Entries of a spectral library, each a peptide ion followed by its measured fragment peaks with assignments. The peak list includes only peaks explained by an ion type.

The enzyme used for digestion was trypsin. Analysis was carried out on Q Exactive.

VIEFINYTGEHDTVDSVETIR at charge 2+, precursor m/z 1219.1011
120.081	10 = imm F
175.119	26 = y1
185.165	100 = a2
213.160	98 = b2
243.134	11 = int. IE
277.118	17 = int. EF
342.204	94 = b3
389.250	16 = y3
390.202	23 = int. IEF
489.272	31 = b4
704.393	48 = y6
1019.532	54 = y9
1134.560	17 = y10
1457.678	46 = y13
1558.732	42 = y14
1835.815	26 = y16
Certainty: 99%